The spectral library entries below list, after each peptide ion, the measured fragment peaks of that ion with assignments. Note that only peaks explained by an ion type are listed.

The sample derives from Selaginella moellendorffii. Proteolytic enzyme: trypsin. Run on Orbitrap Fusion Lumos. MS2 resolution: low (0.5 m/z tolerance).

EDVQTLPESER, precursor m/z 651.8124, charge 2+
454.3 3 b4-H2O
472.3 4 b4
555.4 8 b5-H2O
573.3 8 b5
617.4 100 y5
618.4 24 y5 iso1
643.0 39 prec-H2O(2+)
668.5 16 b6-H2O
686.5 23 b6
687.5 6 b6 iso1
730.6 16 y6
731.5 5 y6 iso1
831.6 26 y7
832.6 8 y7 iso1
959.8 10 y8
960.8 4 y8 iso1
Certainty: confident, 99%

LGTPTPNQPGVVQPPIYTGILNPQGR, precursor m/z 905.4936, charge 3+
457.4 11 y4
571.5 20 y5
572.5 5 y5 iso1
684.6 14 y6
704.8 8 y13-H2O(2+)
713.7 100 y13(2+)
777.8 10 y14(2+)
791.6 13 b8-H2O
799.2 8 b16(2+)
809.7 8 b8
854.8 11 y8
880.9 7 b17(2+)
896.4 8 y17-H2O(2+)
950.9 10 b19-H2O(2+)
953.9 30 y18(2+)
955.8 10 y9
959.9 8 b19(2+)
1016.5 19 b20(2+)
1062.8 9 b11
1063.8 8 b11 iso1
1073.1 22 b21(2+)
1118.9 9 y10
1120.9 7 b22-H2O(2+)
1130.1 10 b22(2+)
1161.9 15 b12
1162.9 6 b12 iso1
1272.0 9 b13-H2O
1290.0 56 b13
1291.0 26 b13 iso1
1426.1 11 y13
Certainty: confident, 99%